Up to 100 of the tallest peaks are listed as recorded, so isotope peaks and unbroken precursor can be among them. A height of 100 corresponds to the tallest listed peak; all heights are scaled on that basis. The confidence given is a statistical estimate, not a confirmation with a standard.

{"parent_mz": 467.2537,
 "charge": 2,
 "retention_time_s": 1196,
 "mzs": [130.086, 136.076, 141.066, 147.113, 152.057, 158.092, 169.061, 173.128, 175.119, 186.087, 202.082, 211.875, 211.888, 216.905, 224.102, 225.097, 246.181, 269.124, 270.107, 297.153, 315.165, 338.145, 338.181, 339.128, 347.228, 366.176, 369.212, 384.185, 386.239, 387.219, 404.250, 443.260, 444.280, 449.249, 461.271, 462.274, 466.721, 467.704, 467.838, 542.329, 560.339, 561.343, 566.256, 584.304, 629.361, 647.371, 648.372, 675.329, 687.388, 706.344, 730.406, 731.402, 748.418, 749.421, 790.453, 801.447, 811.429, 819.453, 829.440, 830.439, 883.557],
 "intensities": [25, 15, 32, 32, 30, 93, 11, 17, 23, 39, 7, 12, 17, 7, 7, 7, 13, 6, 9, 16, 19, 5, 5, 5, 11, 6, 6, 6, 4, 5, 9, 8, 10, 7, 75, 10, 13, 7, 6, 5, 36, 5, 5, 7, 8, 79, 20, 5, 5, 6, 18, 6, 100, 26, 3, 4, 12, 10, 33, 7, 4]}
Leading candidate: NATSVGGTVK, probability 99%
Modified residues: none | Calculated mass: 932.4927 Da | Error: +0.1 ppm | Explained intensity: 66% | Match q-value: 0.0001
Marked peaks: y1-NH3 at 130.086 | y1 at 147.113 | a2 at 158.092 | b2-NH3 at 169.061 | b2 at 186.087 | y2 at 246.181 | b3-H2O at 269.124 | b3-NH3 at 270.107 | internal VGGT at 315.165 | y3 at 347.228 | y4-H2O at 386.239 | y4-NH3 at 387.219 | y4 at 404.250 | y5-H2O at 443.260 | y5 at 461.271 | y5 iso1 at 462.274 | y6-H2O at 542.329 | y6 at 560.339 | y6 iso1 at 561.343 | y7-H2O at 629.361 | y7 at 647.371 | y7 iso1 at 648.372 | y8-H2O at 730.406 | y8-H2O iso1 at 731.402 | y8 at 748.418 | y8 iso1 at 749.421 | y9-H2O at 801.447 | y9 at 819.453

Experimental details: In terms of species, the sample is from Mus musculus. Conditions of this sample: strain: AML12; material: hepatocyte cell line cells; genotype: doxycycline-inducible Uhrf2-BioID; treatment: doxycycline + MG-132; dose: doxycycline 10 ug/ml, MG-132 5 uM; medium: DMEM, 10% FBS, 1% penicillin/streptomycin, 50 uM biotin; extract: streptavidin pull-down of biotinylated proteins. Peptides were produced with trypsin as the protease. The experiment used Q Exactive HF as its mass spectrometer.